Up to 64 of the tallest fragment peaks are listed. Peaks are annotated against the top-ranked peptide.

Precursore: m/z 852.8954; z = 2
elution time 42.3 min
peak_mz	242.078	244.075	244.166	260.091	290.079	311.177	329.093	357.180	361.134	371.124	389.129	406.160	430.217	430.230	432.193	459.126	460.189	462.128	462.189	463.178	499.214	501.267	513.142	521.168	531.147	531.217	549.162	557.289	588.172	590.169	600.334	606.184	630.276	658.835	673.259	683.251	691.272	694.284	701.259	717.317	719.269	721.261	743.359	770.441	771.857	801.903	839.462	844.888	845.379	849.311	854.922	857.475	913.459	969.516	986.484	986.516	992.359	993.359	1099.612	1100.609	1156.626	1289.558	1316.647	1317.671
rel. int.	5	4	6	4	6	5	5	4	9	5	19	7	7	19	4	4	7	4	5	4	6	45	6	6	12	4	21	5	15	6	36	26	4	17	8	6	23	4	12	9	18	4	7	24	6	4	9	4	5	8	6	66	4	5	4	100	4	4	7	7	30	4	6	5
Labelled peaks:
y2	244.166
y4	430.230
y5	501.267
y6	600.334
y8	770.441
y9	857.475
y10	986.516
y11	1099.612
y12	1156.626
y13	1316.647
y13^2+	658.835
b3	260.091
b4	389.129
b5	549.162
b6	606.184
b7	719.269
b10	992.359
y9-H2O	839.462
y15-H2O^2+	771.857
b3-H2O	242.078
b4-H2O	371.124
b5-H2O	531.147
b6-H2O	588.172
b7-H2O	701.259
a4	361.134
a5	521.168
a7	691.272
internal EC(cam)	290.079
internal VAGE	357.180
internal EC(cam)GI	460.189
internal DEC(cam)G	462.128
b10 13C	993.359
y11 13C	1100.609
Candidates:
- GSDEC(cam)GIESGIVAGEPK [0.99]
Calculated monoisotopic mass: 1703.7672 Da
Intensity explained: 78%
Bonds covered: 12 of 16
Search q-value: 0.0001
Neutral mass: 1703.776 Da
Order taken from the database: G1-D3, G14-E15, P16-K17

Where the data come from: The sample was obtained from Adineta vaga. Sample details: material: whole animal soluble protein extract. The digest was prepared with trypsin. MS/MS acquired on timsTOF Pro.